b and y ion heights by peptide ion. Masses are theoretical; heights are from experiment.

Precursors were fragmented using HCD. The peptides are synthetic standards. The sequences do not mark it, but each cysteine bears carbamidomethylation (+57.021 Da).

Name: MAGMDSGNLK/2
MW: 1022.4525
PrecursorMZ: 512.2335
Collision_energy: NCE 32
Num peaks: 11
147.11 16 y1
203.08 33 b2
260.11 25 b3
260.20 7 y2
374.24 3 y3
431.26 8 y4
518.29 25 y5
633.32 34 y6
764.36 12 y7
821.38 100 y8
892.42 61 y9

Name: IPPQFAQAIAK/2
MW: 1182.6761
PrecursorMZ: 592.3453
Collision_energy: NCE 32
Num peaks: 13
147.11 4 y1
211.14 10 b2
218.15 6 y2
402.27 1 y4
487.28 19 y9^2
530.33 1 y5
535.80 100 y10^2
601.37 3 y6
748.44 6 y7
853.46 5 b8
876.49 3 y8
973.55 36 y9
1070.60 2 y10

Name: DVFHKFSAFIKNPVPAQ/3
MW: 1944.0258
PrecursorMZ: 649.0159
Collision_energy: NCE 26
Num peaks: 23
147.08 40 y1
215.10 2 b2
218.11 9 y2
315.17 81 y3
466.73 2 b8^2
499.23 4 b4
540.27 3 b9^2
596.81 4 b10^2
627.32 3 b5
660.86 3 b11^2
717.88 12 b12^2
753.43 6 y7
766.41 11 b13^2
774.39 2 b6
792.44 3 y14^2
815.94 100 b14^2
861.43 2 b7
864.47 3 b15^2
865.97 4 y15^2
899.99 24 b16^2
932.46 1 b8
1079.53 4 b9
1192.61 5 b10

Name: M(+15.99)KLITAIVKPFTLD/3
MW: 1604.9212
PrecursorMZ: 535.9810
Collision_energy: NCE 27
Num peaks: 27
134.04 100 y1
247.13 53 y2
276.14 18 b2
302.18 4 b5^2
337.70 12 b6^2
348.18 3 y3
389.22 24 b3
394.24 8 b7^2
410.23 2 y7^2
443.78 2 b8^2
466.78 4 y8^2
502.31 32 b4
507.82 4 b9^2
592.30 32 y5
603.35 18 b5
609.36 1 y11^2
629.88 21 b11^2
674.39 93 b6
680.41 73 b12^2
720.39 32 y6
736.95 19 b13^2
787.47 43 b7
819.46 45 y7
886.54 40 b8
932.55 9 y8
1003.58 3 y9
1014.64 5 b9

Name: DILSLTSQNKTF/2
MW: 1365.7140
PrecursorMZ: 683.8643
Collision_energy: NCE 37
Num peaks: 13
166.09 20 y1
229.12 100 b2
267.13 13 y2
342.20 21 b3
395.23 12 y3
429.23 12 b4
509.27 9 y4
637.33 3 y5
724.36 9 y6
825.41 10 y7
938.49 4 y8
1025.53 7 y9
1138.61 3 y10

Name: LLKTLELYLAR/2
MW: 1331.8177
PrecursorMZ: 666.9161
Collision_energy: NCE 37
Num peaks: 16
175.12 15 y1
227.18 5 b2
246.16 4 y2
355.27 2 b3
359.24 5 y3
439.26 1 y7^2
456.32 8 b4
522.30 12 y4
553.83 14 y9^2
569.40 1 b5
635.39 25 y5
764.43 33 y6
877.51 53 y7
978.56 100 y8
1106.66 34 y9
1219.74 2 y10

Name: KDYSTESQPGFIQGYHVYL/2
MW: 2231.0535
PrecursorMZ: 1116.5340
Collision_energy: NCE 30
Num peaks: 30
244.13 17 b2
295.17 4 y2
407.19 21 b3
494.22 11 b4
531.29 34 y4
547.24 1 b10^2
595.27 10 b5
620.78 3 b11^2
694.36 5 y5
724.31 28 b6
741.35 4 b13^2
751.38 20 y6
769.86 10 b14^2
811.35 17 b7
851.39 3 b15^2
879.44 13 y7
919.92 100 b16^2
939.41 79 b8
969.46 52 b17^2
992.52 11 y8
1036.46 4 b9
1050.99 23 b18^2
1093.48 6 b10
1139.59 5 y9
1196.61 9 y10
1240.55 10 b11
1293.66 70 y11
1353.63 6 b12
1481.69 4 b13
1508.75 5 y13

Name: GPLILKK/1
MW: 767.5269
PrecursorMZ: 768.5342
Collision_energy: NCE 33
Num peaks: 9
147.11 8 y1
155.08 27 b2
268.17 100 b3
275.21 25 y2
381.25 66 b4
388.29 30 y3
494.33 20 b5
501.38 12 y4
622.43 3 b6

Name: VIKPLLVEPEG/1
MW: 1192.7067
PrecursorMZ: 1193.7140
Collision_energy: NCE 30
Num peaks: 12
213.16 14 b2
302.13 37 y3
341.25 11 b3
431.18 11 y4
438.31 19 b4
551.39 83 b5
664.48 58 b6
763.54 61 b7
853.47 49 y8
892.59 100 b8
981.56 35 y9
1118.68 6 b10

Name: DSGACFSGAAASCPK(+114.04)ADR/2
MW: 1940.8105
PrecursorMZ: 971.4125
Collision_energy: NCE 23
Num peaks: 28
175.12 13 y1
290.15 13 y2
361.18 17 y3
491.16 15 b5
638.22 31 b6
700.37 65 y5
725.26 27 b7
726.34 6 y13^2
782.28 12 b8
806.35 47 y14^2
841.87 7 y15^2
853.31 40 b9
860.40 39 y6
870.38 19 y16^2
913.90 27 y17^2
924.35 39 b10
947.44 88 y7
995.39 46 b11
1018.47 100 y8
1082.42 19 b12
1089.51 82 y9
1160.55 22 y10
1217.57 61 y11
1242.45 16 b13
1304.60 70 y12
1451.67 24 y13
1581.64 7 b15
1611.70 8 y14

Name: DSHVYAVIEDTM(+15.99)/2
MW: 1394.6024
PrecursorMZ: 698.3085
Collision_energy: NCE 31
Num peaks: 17
166.05 100 y1
267.10 65 y2
340.13 41 b3
382.13 18 y3
439.19 52 b4
443.23 2 b8^2
507.75 1 b9^2
511.17 8 y4
602.26 31 b5
615.79 2 b11^2
624.25 10 y5
673.29 72 b6
772.36 81 b7
885.45 28 b8
1014.49 12 b9
1129.52 11 b10
1230.56 4 b11

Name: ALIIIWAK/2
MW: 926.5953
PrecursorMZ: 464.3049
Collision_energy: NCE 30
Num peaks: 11
147.11 8 y1
185.13 53 b2
218.15 20 y2
298.21 15 b3
372.24 4 y6^2
404.23 55 y3
411.30 4 b4
517.31 70 y4
630.40 91 y5
743.48 100 y6
856.57 4 y7

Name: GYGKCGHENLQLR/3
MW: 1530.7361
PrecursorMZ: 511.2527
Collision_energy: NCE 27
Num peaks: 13
136.07 6 immonium Y
221.09 9 b2
380.66 9 b7^2
416.26 6 y3
445.18 6 b8^2
455.25 3 y7^2
502.21 6 b9^2
529.35 6 y4
563.77 22 y9^2
627.82 6 y10^2
643.39 12 y5
656.33 100 y11^2
772.43 12 y6

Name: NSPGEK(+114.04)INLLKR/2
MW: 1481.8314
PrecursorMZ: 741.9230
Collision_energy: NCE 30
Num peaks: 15
175.12 4 y1
202.08 2 b2
303.21 1 y2
416.30 2 y3
499.83 1 y7^2
564.35 2 y8^2
592.86 3 y9^2
641.39 100 y10^2
643.42 4 y5
684.90 13 y11^2
756.51 4 y6
840.42 1 b7
998.65 3 y7
1184.71 3 y9
1281.76 6 y10